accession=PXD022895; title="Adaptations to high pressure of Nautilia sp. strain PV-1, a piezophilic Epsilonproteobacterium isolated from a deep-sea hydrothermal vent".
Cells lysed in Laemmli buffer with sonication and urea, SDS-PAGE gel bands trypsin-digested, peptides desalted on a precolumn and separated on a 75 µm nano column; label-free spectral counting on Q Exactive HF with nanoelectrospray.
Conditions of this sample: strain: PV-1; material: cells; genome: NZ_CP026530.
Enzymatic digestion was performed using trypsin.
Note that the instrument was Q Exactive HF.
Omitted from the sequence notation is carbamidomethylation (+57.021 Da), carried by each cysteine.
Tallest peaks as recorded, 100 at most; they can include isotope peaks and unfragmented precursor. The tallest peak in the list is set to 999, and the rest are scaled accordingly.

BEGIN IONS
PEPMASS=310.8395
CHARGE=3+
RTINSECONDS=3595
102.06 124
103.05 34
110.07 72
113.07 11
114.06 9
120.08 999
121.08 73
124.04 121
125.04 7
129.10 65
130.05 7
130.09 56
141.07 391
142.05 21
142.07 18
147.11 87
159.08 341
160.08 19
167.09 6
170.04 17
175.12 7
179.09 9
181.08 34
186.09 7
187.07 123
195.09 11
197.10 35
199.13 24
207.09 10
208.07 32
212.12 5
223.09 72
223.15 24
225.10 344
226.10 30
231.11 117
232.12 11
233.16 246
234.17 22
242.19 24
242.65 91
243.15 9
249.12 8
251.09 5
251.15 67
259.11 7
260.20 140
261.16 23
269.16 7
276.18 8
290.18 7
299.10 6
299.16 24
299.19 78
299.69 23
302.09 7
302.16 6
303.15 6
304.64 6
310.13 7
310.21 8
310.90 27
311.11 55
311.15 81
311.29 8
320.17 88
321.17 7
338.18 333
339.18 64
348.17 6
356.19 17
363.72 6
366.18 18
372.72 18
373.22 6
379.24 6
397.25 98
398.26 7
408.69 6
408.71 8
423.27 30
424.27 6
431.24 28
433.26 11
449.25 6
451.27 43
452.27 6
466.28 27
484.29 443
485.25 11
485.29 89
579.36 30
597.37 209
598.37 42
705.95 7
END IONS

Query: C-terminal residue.
Lysine, K.

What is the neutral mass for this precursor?
The m/z less the proton mass (1.00728), all multiplied by 3, is 929.497 Da.

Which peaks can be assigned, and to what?
147.11	y1
260.20	y2
397.25	y3
199.13	y3^2
484.29	y4
242.65	y4^2
597.37	y5
299.19	y5^2
372.72	y6^2
187.07	b2
129.10	y1-18
130.09	y1-17
242.19	y2-18
379.24	y3-18
466.28	y4-18
579.36	y5-18
290.18	y5-18^2
363.72	y6-18^2
159.08	a2
197.10	int SH-28
207.09	int SH-18
223.15	int HL-28
225.10	int SH
233.16	int FL-28
251.15	int HL
261.16	int FL
320.17	int LSH-18
338.18	int LSH
451.27	int LSHL
485.25	int FLSH
102.06	immonium E
110.07	immonium H
120.08	immonium F
121.08	immonium F iso1
160.08	a2 iso1
226.10	int SH iso1
234.17	int FL-28 iso1
243.15	y4^2 iso1
299.69	y5^2 iso1
321.17	int LSH-18 iso1
339.18	int LSH iso1
373.22	y6^2 iso1
398.26	y3 iso1
452.27	int LSHL iso1
485.29	y4 iso1
598.37	y5 iso1

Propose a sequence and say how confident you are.
GEFLSHLK
Match confidence: almost certain, 99%

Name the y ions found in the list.
y1, y2, y3, y4, y5 and y6.

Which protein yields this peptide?
Beta sliding clamp (dnaN, B9L736, Nautilia profundicola), residues 252 to 259.

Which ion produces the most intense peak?
The peak at m/z 120.08 is assigned to immonium F, which represents the immonium ion of phenylalanine.